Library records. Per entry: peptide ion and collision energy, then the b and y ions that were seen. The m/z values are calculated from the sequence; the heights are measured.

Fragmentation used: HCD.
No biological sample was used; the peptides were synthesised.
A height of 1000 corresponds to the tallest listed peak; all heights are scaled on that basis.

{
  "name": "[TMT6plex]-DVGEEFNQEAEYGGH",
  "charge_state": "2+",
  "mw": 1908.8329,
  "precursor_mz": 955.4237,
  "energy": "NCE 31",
  "mz": [156.077,213.098,270.120,345.197,433.183,444.266,501.287,562.226,630.330,633.263,759.372,762.305,890.364,906.441,1004.407,1020.484,1148.542,1151.475,1277.585,1280.518,1348.622,1466.582,1477.664,1565.650,1640.728,1697.749,1754.771],
  "i": [1000,450,690,210,650,150,60,190,200,240,350,80,20,260,40,220,170,30,270,20,190,30,300,20,110,70,120],
  "assignment": ["y1","y2","y3","b1","y4","b2","b3","y5","b4","y6","b5","y7","y8","b6","y9","b7","b8","y10","b9","y11","b10","y13","b11","y14","b12","b13","b14"]
}

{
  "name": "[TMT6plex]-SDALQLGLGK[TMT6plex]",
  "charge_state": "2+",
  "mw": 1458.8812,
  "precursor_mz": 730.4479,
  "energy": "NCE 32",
  "mz": [317.202,376.276,432.229,433.297,503.266,546.381,603.403,616.350,716.487,744.409,844.545,857.493,914.514,957.629,1027.599,1028.667,1084.620,1143.693],
  "i": [200,467,1000,533,467,133,933,533,533,800,333,467,333,200,200,467,133,133],
  "assignment": ["b1","y1","b2","y2","b3","y3","y4","b4","y5","b5","y6","b6","b7","y7","b8","y8","b9","y9"]
}

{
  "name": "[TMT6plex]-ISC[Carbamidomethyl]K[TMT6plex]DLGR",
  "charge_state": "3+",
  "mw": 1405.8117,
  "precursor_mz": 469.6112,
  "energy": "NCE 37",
  "mz": [175.119,232.140,343.254,345.224,409.258,430.286,474.291,489.274,531.805,532.790,588.347,590.317,616.857,1064.572],
  "i": [280,40,90,680,10,40,90,30,1000,240,100,40,200,20],
  "assignment": ["y1","y2","b1","y3","y5++","b2","b4++","y6++","b5++","y7++","b6++","b3","b7++","y7"]
}

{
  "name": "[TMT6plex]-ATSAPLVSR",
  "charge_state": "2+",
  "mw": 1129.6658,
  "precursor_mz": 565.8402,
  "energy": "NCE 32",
  "mz": [175.119,262.151,301.207,361.219,402.255,489.287,560.324,571.356,642.393,657.377,729.425,770.461,830.473,869.529,956.561],
  "i": [430,70,230,40,150,160,1000,190,80,100,200,950,460,360,270],
  "assignment": ["y1","y2","b1","y3","b2","b3","b4","y5","y6","b5","y7","b6","y8","b7","b8"]
}

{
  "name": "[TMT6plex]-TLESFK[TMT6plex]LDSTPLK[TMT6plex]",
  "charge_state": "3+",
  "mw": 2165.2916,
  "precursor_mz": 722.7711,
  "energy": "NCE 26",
  "mz": [293.710,331.218,376.276,444.302,489.360,573.345,582.855,586.413,639.397,680.434,687.460,696.911,740.427,774.492,790.950,797.484,889.519,896.019,918.548,1002.603],
  "i": [20,50,90,20,30,70,100,210,120,40,40,1000,90,420,330,140,70,40,80,50],
  "assignment": ["y3++","b1","y1","b2","y2","b3","b6++","y3","b7++","y8++","y4","b8++","b9++","y5","b10++","y10++","y6","b12++","y12++","y7"]
}

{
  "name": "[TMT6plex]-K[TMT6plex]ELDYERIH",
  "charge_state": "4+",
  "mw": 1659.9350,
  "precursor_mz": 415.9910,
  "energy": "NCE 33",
  "mz": [156.077,213.135,269.161,277.656,294.218,358.739,359.188,415.281,425.262,464.934,472.794,502.629,554.305,618.847,717.368,832.395],
  "i": [270,30,30,10,60,320,230,170,120,530,1000,50,180,80,50,40],
  "assignment": ["y1","y3++","y2","y4++","b1++","b2++","y5++","b3++","y3","b7+++","b4++","b8+++","y4","b6++","y5","y6"]
}

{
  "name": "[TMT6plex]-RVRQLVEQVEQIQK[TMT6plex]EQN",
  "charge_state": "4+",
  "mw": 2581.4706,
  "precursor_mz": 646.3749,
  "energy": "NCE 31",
  "mz": [133.061,261.119,370.903,386.271,390.162,413.589,438.243,446.612,489.626,491.330,494.785,532.312,555.851,570.007,612.693,619.880,669.414,731.779,733.936,747.420,774.793,797.965,817.480,854.507,875.478,918.536,971.526,988.562],
  "i": [230,100,20,20,50,160,50,130,500,10,50,1000,110,150,120,280,210,560,650,290,410,840,170,160,230,30,20,50],
  "assignment": ["y1","y2","b7+++","b1","y3","b8+++","y5++","b9+++","b10+++","b6++","y6++","b11+++","b7++","b12+++","b13+++","b8++","b9++","b14+++","b10++","y4","b15+++","b11++","b16+++","b12++","y5","b13++","y14++","y6"]
}

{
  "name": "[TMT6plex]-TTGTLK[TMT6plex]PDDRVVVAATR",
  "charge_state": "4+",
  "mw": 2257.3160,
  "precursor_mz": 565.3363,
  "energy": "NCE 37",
  "mz": [175.119,331.218,347.204,418.241,432.266,436.277,489.287,493.791,515.300,517.309,519.309,530.842,548.322,551.304,581.345,590.335,590.686,599.831,614.368,616.378,636.882,638.047,643.376,661.726,694.395,695.409,703.419,715.446,778.460,956.567],
  "i": [150,30,20,70,10,300,20,1000,90,100,20,230,20,10,20,30,10,30,40,90,730,60,40,60,110,110,30,90,10,10],
  "assignment": ["y1","b1","y3","y4","b2","y8++","b3","y9++","b10+++","y5","y12+++","b6++","b11+++","y10++","b12+++","b4","y14+++","y11++","b13+++","y6","b8++","b14+++","y16+++","b15+++","b9++","b16+++","b5","y7","y12++","b14++"]
}

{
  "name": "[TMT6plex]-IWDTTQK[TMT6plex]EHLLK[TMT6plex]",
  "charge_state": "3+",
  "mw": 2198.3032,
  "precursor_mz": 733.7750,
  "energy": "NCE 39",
  "mz": [343.254,376.276,489.360,529.334,602.444,613.405,644.361,666.390,727.958,730.911,739.503,778.482,799.441,835.996,855.983,868.545,912.525,929.035],
  "i": [636,1000,545,121,242,91,485,121,91,182,273,364,273,91,182,91,61,303],
  "assignment": ["b1","y1","y2","b2","y3","y6++","b3","b7++","y8++","b8++","y4","y9++","b9++","y10++","b10++","y5","b11++","y11++"]
}

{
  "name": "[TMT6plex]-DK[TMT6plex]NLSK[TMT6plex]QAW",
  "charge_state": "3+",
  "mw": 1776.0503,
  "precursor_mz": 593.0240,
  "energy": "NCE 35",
  "mz": [205.097,276.134,345.197,351.731,404.193,408.753,465.295,508.811,687.440,716.937,751.469,761.451,786.987,816.498,848.483,961.567,1016.614,1075.610],
  "i": [293,122,976,317,73,854,830,390,244,1000,122,244,122,122,585,98,98,98],
  "assignment": ["y1","y2","b1","b2++","y3","b3++","b4++","b5++","b6++","y8++","b7++","y4","b8++","b3","y5","y6","b5","y7"]
}

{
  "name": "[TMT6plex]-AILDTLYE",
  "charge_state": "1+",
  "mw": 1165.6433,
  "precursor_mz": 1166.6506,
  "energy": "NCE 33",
  "mz": [301.207,311.124,414.291,527.375,642.402,743.450,856.534,1019.597],
  "i": [420,30,580,280,1000,660,420,150],
  "assignment": ["b1","y2","b2","b3","b4","b5","b6","b7"]
}

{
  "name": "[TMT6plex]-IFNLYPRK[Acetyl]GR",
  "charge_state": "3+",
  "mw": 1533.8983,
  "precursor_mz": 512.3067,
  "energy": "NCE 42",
  "mz": [175.119,232.140,328.204,343.254,402.246,409.735,466.277,490.323,523.299,567.337,596.833,604.366,655.400,717.450,818.463,880.513],
  "i": [160,60,100,390,120,40,40,400,30,10,170,1000,60,230,20,20],
  "assignment": ["y1","y2","y5++","b1","y3","y6++","y7++","b2","y8++","b7++","y9++","b3","y5","b4","y6","b5"]
}

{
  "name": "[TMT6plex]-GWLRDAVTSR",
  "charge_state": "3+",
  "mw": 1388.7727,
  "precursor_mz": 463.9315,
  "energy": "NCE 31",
  "mz": [175.119,363.199,371.732,429.245,462.267,473.271,514.298,533.304,564.822,586.355,608.338,648.331],
  "i": [750,750,500,1000,500,750,500,750,500,500,750,750],
  "assignment": ["y1","y3","b4++","b5++","y4","b2","b7++","y5","b8++","b3","b9++","y6"]
}